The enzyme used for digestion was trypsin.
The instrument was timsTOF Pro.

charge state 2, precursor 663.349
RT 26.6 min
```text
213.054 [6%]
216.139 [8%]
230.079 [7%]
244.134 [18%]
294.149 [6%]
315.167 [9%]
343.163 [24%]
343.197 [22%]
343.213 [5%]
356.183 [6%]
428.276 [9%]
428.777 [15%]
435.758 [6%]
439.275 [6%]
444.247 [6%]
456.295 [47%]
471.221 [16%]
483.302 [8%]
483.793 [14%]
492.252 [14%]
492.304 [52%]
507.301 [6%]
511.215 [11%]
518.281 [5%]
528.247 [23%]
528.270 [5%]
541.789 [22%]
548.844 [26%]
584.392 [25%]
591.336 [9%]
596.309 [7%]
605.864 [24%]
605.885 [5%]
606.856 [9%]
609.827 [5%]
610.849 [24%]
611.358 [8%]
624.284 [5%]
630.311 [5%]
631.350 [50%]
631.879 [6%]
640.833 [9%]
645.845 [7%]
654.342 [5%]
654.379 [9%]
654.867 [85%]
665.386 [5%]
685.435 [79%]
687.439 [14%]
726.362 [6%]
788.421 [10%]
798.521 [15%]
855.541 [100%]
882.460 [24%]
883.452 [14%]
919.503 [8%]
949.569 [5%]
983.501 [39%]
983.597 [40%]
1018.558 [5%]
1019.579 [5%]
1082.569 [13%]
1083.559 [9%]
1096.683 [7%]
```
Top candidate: (+57.02)-SVVTGVEM(+15.99)FRK
Estimated probability: 30%
Other candidates: something unlisted (70%)
Neutral mass: 1324.683 Da
Annotated peaks: y5 726.362, y7 +GV 882.460, y8 +T 983.501, y8 2+ 492.252, y9 +V 1082.569, y9 2+ 541.789, b3 +(+57.02)-SVV 343.197, b4 +T 444.247, y8-CH4SO 919.503, p-CH4SO 2+ 631.350, p-H2O 2+ 654.342